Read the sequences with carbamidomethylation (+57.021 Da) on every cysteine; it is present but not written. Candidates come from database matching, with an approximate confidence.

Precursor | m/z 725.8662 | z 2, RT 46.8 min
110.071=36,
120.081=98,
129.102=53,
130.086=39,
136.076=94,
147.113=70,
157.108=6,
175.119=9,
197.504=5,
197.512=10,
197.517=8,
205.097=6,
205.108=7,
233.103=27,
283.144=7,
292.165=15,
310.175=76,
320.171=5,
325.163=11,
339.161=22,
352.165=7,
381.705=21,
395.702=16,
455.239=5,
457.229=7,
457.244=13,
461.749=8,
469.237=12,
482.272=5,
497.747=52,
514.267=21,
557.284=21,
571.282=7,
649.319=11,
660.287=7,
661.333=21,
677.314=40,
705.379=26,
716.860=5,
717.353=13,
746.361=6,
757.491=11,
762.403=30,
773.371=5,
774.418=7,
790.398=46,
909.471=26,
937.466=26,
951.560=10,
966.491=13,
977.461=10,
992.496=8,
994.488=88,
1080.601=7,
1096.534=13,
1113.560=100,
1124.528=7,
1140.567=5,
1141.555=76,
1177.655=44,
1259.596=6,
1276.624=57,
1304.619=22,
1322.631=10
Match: RYHGYIFGFYK
Reliability: 0.99
Formula: C73H95N17O15
Protein match: Beta-hexosaminidase subunit beta (HEXB, P07686)
Location: 100-110
Precursor neutral mass: 1449.718 Da
Stretches of unproven order: R1-Y2, G4-Y5
Peaks accounted for: 110.071 -> imm(H), 120.081 -> imm(F), 129.102 -> y1-H2O, 130.086 -> y1-NH3, 136.076 -> imm(Y), 147.113 -> y1, 205.097 -> FG internal, 292.165 -> y2-H2O, 310.175 -> y2, 320.171 -> b2, 339.161 -> b5++, 352.165 -> FGF internal, 395.702 -> b6++, 457.229 -> b3, 457.244 -> y3, 469.237 -> b7++, 497.747 -> b8++, 514.267 -> y4, 571.282 -> b9++, 649.319 -> a5, 660.287 -> b5-NH3, 661.333 -> y5, 677.314 -> b5, 716.860 -> prec-H2O++, 717.353 -> prec-NH3++, 762.403 -> a6, 773.371 -> b6-NH3, 774.418 -> y6, 790.398 -> b6, 909.471 -> a7, 937.466 -> b7, 966.491 -> a8, 977.461 -> b8-NH3, 994.488 -> b8, 1113.560 -> a9, 1124.528 -> b9-NH3, 1141.555 -> b9, 1276.624 -> a10, 1304.619 -> b10

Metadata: The material is from Homo sapiens. Experimental condition: strain: HEK293; material: cells; method: SILAC labelling; fraction: 13. Protein cleavage by trypsin. The method of fragmentation was HCD.